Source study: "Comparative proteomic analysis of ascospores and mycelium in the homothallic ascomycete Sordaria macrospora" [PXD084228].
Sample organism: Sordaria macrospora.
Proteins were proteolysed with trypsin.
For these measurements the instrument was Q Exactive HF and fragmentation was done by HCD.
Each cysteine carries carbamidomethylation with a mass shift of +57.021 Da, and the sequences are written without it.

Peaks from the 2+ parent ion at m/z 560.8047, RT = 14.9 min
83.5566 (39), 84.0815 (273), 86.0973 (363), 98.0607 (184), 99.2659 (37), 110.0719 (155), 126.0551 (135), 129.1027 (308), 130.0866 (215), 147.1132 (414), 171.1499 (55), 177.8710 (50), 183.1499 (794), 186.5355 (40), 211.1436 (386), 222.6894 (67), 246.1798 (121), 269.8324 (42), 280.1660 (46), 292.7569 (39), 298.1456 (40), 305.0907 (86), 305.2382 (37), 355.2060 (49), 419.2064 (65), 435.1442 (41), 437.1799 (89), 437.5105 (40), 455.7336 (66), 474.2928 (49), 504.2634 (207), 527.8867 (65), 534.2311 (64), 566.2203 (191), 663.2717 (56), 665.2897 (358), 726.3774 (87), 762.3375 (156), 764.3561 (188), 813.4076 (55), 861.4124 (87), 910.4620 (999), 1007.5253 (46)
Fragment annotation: imm K-NH3 84.0815, imm L/I 86.0973, imm H 110.0719, y1-H2O 129.1027, y1-NH3 130.0866, y1 147.1132, a2 183.1499, b2 211.1436, y2 246.1798, internal-PPSH 419.2064, internal-PSHD 437.1799, y8++ 455.7336, y4 474.2928, y9++ 504.2634, internal-PPSHD 534.2311, internal-PSHDE 566.2203, internal-PPSHDE 663.2717, internal-PSHDEV 665.2897, y6 726.3774, y7 813.4076, y8 910.4620, y9 1007.5253
Peptide call: LPPSHDEVVK (0.99)
Elemental formula: C50H81N13O16 | Calculated mass: 1119.5924 Da | Precursor mass error: +2.2 ppm | Bond coverage: 7 of 9 | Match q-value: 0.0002